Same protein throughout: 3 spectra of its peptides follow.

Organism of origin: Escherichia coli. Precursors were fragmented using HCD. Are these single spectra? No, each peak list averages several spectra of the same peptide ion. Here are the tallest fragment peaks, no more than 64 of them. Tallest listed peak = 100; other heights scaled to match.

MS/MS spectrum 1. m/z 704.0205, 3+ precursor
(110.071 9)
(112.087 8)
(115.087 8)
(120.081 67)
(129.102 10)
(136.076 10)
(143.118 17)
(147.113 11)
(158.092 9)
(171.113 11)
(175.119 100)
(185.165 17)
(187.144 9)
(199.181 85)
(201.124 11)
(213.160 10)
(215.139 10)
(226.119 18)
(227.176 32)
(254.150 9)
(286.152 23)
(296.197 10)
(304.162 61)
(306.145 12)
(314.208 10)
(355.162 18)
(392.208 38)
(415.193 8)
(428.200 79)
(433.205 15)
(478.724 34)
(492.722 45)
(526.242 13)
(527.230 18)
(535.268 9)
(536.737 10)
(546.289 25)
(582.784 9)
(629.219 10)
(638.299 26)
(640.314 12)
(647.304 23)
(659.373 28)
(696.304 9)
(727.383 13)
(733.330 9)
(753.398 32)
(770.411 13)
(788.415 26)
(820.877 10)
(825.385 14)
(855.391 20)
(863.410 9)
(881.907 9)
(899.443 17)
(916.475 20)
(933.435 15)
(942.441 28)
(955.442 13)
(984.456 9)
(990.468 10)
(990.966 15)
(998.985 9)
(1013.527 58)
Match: ILSAFIGDEIPQEILEER and a potassium ion in place of a proton (+37.956 Da), position not fixed by the fragments (99%)
Explained peaks:
y(1): 175.12
y(2): 304.16
y(3): 433.21
y(4): 546.29
y(5): 659.37
y(6): 788.42
y(7): 916.48
y(8): 1013.53
y(12)^2+: 733.33
y(14)^2+: 863.41
y(16)^2+: 942.44
y(17)^2+: 998.99
b(2): 227.18
b(3): 314.21
y(1)-NH3: 158.09
y(2)-H2O: 286.15
y(3)-H2O: 415.19
y(6)-H2O: 770.41
y(7)-NH3: 899.44
y(11)-NH3^2+: 696.30
y(16)-H2O^2+: 933.44
y(17)-NH3^2+: 990.47
b(3)-H2O: 296.20
a(2): 199.18
int. IG-CO: 143.12
int. IG: 171.11
int. LS: 201.12
int. PQ: 226.12
int. SAF: 306.15
int. PQE: 355.16
imm. R-NH3: 112.09
imm. F: 120.08
y(17)-NH3^2+ isotope: 990.97

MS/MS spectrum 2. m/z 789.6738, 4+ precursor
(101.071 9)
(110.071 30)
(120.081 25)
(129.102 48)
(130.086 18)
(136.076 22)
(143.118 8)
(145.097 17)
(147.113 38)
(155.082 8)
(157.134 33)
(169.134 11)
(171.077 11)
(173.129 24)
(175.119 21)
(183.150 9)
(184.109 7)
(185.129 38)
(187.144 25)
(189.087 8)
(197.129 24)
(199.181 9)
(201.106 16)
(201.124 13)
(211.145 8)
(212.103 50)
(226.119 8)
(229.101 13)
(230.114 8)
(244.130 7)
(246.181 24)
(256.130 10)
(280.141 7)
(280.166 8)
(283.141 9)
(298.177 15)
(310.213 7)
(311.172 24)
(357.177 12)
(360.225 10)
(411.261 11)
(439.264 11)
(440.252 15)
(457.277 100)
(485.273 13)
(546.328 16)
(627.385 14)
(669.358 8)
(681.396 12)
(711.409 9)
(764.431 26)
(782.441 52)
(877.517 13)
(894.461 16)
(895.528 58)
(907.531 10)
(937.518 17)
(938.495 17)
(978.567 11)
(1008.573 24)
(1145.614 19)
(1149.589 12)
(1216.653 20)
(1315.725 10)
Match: IAGDKPVTILTATSGDTGAAVAHAFYGLPNVK (99%)
Explained peaks:
y(1): 147.11
y(2): 246.18
y(3): 360.23
y(4): 457.28
y(6): 627.39
y(8): 937.52
y(10): 1145.61
y(11): 1216.65
y(12): 1315.73
y(18)^2+: 894.46
b(2): 185.13
b(4): 357.18
b(5): 485.27
b(7): 681.40
b(8): 782.44
b(9): 895.53
y(1)-H2O: 129.10
y(1)-NH3: 130.09
y(4)-NH3: 440.25
b(8)-H2O: 764.43
b(9)-H2O: 877.52
b(9)-H2O^2+: 439.26
b(11)-H2O^2+: 546.33
a(2): 157.13
int. PV-CO: 169.13
int. TS-H2O: 171.08
int. VT-CO: 173.13
int. LP-CO: 183.15
int. PN-CO: 184.11
int. TS: 189.09
int. PV: 197.13
int. VT: 201.12
int. LP: 211.15
int. PN: 212.10
int. TGA: 230.11
int. DK: 244.13
int. AHA: 280.14
int. PVT-H2O: 280.17
int. PVT: 298.18
int. PNV: 311.17
int. PVTI: 411.26
imm. H: 110.07
imm. F: 120.08
imm. Y: 136.08

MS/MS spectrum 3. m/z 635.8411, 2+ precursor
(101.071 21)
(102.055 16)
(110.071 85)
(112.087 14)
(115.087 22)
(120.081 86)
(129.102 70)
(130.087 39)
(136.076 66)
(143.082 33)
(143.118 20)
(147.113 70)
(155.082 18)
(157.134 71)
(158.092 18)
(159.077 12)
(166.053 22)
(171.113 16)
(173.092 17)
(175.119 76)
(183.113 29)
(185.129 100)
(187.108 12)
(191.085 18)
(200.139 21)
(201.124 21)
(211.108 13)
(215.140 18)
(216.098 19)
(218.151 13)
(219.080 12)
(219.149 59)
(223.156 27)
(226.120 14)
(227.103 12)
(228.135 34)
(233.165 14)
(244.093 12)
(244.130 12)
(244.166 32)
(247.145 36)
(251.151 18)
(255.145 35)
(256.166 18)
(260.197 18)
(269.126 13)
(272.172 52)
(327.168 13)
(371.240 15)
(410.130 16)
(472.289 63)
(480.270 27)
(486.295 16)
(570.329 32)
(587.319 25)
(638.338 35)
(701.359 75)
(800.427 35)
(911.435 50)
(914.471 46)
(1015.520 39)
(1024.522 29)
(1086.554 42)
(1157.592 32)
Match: IAATNVNDTVPR (99%)
Explained peaks:
y(1): 175.12
y(2): 272.17
y(3): 371.24
y(4): 472.29
y(5): 587.32
y(6): 701.36
y(7): 800.43
y(8): 914.47
y(9): 1015.52
y(10): 1086.55
y(11): 1157.59
b(2): 185.13
b(3): 256.17
b(6): 570.33
y(1)-NH3: 158.09
y(2)-NH3: 255.15
a(2): 157.13
int. AAT-H2O: 226.12
int. AAT: 244.13
imm. R-NH3: 112.09

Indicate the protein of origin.
Threonine synthase (thrC, P00934).

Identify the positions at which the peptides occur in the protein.
ILSAFIGDEIPQEILEER (58-75), IAGDKPVTILTATSGDTGAAVAHAFYGLPNVK (121-152), IAATNVNDTVPR (270-281).

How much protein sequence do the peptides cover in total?
The protein has 428 residues and they cover 62 of them (14%).